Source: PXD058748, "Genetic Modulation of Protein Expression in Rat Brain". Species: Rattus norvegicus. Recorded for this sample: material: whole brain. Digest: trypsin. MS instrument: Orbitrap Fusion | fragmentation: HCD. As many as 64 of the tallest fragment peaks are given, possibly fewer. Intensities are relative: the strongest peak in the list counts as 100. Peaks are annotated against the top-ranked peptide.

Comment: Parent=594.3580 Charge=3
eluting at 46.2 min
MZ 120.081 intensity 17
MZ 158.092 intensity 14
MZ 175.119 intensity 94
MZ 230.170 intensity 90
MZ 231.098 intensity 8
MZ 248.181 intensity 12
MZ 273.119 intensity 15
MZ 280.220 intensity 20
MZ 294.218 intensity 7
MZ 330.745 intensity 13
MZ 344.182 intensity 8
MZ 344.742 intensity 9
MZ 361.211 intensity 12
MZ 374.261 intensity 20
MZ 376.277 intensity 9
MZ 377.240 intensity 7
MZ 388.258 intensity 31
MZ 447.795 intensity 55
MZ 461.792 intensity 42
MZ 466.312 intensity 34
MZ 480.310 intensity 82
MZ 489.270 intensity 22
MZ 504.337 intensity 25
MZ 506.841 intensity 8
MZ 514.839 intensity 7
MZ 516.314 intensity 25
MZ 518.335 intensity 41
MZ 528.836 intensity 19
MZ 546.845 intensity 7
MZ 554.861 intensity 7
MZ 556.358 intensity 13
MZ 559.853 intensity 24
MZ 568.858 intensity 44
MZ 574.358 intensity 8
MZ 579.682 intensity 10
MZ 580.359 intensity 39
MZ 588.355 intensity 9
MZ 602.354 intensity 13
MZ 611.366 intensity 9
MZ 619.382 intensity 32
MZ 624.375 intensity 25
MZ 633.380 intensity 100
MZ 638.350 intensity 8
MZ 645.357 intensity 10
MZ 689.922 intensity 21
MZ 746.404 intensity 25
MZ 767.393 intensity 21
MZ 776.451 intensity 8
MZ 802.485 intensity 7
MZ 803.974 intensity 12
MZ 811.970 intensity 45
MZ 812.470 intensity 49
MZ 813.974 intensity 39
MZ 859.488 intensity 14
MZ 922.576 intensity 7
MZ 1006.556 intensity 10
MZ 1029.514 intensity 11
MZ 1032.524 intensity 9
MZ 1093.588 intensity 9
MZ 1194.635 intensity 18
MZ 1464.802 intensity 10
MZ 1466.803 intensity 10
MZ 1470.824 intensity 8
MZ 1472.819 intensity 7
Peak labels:
  120.081 imm. F
  158.092 y1-17
  175.119 y1
  230.170 tag ion
  231.098 internal TE
  273.119 y2-17
  294.218 b1(2+)
  344.182 internal LTE
  344.742 b2(2+)
  388.258 b3(2+)
  461.792 b4(2+)
  516.314 y4
  518.335 b5(2+)
  559.853 b6-18(2+)
  568.858 b6(2+)
  588.355 p-18(3+)
  624.375 b7-18(2+)
  633.380 b7(2+)
  645.357 y5
  689.922 b8(2+)
  746.404 y6
  803.974 b10(2+)
  859.488 y7
  922.576 b4
  1006.556 y8
  1093.588 y9
  1194.635 y10
Interpretation: [TMT6plex]-K[TMT6plex]TSFLTELIDR
Reliability: 99%
Other candidates: nothing close
Modifications: a TMT 6/10/11-plex tag on the N-terminus and a TMT 6/10/11-plex tag on K1; Chemical formula: C75[13C]8H139N17[15N]2O23; Monoisotopic mass: 1780.0500 Da; Bond coverage: 9 of 10; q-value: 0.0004; From protein: non-specific serine/threonine protein kinase (Stk25, A0A8I5ZQ80); Position in protein: 288-298; Species: Rattus norvegicus